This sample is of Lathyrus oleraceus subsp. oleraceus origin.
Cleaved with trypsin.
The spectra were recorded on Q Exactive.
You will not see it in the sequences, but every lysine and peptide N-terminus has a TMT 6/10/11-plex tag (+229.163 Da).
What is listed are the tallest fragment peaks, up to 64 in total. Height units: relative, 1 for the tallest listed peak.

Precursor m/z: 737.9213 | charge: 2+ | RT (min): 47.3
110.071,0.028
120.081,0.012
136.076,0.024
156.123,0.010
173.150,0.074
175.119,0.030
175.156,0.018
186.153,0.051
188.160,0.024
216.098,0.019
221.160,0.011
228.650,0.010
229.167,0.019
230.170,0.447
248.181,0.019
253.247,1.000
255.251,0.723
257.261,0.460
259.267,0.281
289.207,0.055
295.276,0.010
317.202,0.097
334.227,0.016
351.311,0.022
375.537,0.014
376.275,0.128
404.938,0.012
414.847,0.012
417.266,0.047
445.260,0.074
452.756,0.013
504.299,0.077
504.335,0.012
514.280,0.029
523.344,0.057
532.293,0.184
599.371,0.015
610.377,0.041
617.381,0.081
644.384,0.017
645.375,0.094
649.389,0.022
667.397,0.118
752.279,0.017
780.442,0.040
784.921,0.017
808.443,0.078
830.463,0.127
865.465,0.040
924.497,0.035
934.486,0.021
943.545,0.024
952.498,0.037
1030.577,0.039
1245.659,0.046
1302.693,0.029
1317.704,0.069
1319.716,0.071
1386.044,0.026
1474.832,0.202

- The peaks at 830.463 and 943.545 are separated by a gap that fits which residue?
  Spacing 113.082 -> leucine or isoleucine (L/I), residue mass 113.084.

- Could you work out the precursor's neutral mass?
  1473.828 Da, obtained as 2 × (m/z − 1.00728).

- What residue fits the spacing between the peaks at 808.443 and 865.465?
  Delta = 57.022; match: glycine (G) (residue mass 57.021).

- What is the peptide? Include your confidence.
  SQSLYGSFK
Estimated confidence: 99%

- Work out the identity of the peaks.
  y1 376.275; y2 523.344; y3 610.377; y4 667.397; y5 830.463; y6 943.545; y7 1030.577; b1 317.202; b2 445.260; b3 532.293; b4 645.375; b5 808.443; b6 865.465; b7 952.498; y4-H2O 649.389; b3-H2O 514.280; b7-H2O 934.486; a1 289.207; a2 417.266; a3 504.299; a4 617.381; a5 780.442; a7 924.497; p 1474.832; imm. F 120.081; imm. Y 136.076; whole tag 230.170

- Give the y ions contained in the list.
  y1, y2, y3, y4, y5, y6 and y7.

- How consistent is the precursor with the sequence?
  The computed m/z is 737.9189; the error is therefore +3.2 ppm.

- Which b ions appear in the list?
  b1, b2, b3, b4, b5, b6 and b7.